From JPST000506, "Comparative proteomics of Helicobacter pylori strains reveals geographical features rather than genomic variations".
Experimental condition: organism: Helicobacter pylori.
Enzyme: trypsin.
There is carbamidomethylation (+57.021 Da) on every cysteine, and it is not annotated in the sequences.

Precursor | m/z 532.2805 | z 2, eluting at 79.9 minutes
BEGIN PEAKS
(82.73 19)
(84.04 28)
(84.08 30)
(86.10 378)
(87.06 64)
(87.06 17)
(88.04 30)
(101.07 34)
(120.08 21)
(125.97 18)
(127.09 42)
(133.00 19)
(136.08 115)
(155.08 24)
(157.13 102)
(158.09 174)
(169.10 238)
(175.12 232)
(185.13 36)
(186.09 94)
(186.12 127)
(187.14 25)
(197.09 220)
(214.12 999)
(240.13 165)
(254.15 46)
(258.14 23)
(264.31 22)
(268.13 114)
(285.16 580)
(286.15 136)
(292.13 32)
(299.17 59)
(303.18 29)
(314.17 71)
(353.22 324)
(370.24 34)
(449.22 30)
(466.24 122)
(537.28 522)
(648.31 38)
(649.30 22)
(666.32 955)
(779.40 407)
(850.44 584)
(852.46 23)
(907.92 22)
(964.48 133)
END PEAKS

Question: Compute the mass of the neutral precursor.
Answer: M = (m/z − 1.00728) × 2 = 1062.546 Da.

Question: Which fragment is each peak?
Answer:
175.12: y1 +R
303.18: y2 +Q
466.24: y3 +Y
537.28: y4 +A
666.32: y5 +E
779.40: y6 +L
850.44: y7 +A
964.48: y8 +N
214.12: b2 +VN
285.16: b3 +A
158.09: y1-NH3
449.22: y3-NH3
648.31: y5-H2O
197.09: b2-NH3
268.13: b3-NH3
186.12: a2
157.13: internal AL-CO
185.13: internal AL
186.09: internal NA
292.13: internal YQ
299.17: internal NAL
314.17: internal ALE
84.04: imm. E-H2O
86.10: imm. L/I
87.06: imm. N
101.07: imm. Q
136.08: imm. Y

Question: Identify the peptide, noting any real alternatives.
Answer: VNALEAYQR
Match confidence: 99%

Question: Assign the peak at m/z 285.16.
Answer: m/z 285.16, ion b3, the first 3 residues (VNA), charge 1+.

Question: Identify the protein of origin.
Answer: Phospho-sugar mutase (BB468_02910, A0AB36S0Z8, Helicobacter pylori), residues 150 to 158; it is shared, with other genes numbering 17.

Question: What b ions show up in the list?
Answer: b2 and b3.